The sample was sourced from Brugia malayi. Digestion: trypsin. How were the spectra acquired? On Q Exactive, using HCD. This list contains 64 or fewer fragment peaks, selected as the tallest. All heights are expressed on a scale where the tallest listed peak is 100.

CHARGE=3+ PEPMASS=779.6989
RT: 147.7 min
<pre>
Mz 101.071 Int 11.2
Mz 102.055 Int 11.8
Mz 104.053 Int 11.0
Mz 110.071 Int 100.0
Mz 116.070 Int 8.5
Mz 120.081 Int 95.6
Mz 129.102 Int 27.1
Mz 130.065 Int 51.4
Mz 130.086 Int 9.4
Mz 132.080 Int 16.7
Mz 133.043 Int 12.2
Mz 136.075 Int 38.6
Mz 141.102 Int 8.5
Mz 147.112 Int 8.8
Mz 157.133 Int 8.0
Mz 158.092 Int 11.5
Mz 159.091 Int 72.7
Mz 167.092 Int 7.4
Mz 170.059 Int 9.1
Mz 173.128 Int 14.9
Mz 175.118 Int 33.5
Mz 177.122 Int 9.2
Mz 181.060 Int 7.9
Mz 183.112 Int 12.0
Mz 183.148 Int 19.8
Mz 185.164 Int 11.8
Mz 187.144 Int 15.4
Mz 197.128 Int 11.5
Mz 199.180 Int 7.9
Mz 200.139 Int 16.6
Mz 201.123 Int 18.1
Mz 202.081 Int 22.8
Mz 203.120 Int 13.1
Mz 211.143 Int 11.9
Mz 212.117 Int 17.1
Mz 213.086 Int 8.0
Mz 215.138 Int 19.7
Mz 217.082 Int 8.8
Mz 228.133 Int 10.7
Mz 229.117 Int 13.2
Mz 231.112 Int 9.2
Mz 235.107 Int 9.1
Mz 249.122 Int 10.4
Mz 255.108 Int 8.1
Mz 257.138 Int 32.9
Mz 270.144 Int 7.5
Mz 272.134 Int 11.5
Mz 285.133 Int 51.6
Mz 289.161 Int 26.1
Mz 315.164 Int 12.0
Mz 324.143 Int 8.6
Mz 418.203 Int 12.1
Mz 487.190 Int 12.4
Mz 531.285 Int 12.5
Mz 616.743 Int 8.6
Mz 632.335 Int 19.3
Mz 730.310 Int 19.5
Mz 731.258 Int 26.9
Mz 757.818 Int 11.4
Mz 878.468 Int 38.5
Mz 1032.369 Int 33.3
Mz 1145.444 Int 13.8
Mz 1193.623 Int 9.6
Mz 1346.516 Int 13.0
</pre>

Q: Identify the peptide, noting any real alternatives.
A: HFSDEDWDISNLVFTLENR, probability 99%

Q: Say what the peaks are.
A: 110.071 (H immonium) | 120.081 (F immonium) | 159.091 (W immonium) | 285.133 (b2+) | 878.468 (y7+) | 175.118 (y1+) | 1032.369 (b8+) | 257.138 (a2+) | 731.258 (b6+) | 289.161 (y2+) | 202.081 (internal SN) | 215.138 (internal TL) | 730.310 (b12++) | 632.335 (y5+) | 201.123 (internal IS) | 200.139 (internal NL-CO) | 187.144 (internal TL-CO) | 173.128 (internal IS-CO) | 1145.444 (b9+) | 229.117 (internal DI) | 1346.516 (b11+) | 531.285 (y4+) | 487.190 (b4+) | 418.203 (y3+) | 183.112 (internal IS-H2O) | 315.164 (internal ISN) | 102.055 (E immonium) | 158.092 (y1-NH3+) | 197.128 (internal TL-H2O) | 272.134 (y2-NH3+) | 228.133 (internal NL) | 249.122 (internal FT) | 231.112 (internal FT-H2O) | 235.107 (internal FS) | 616.743 (b10++)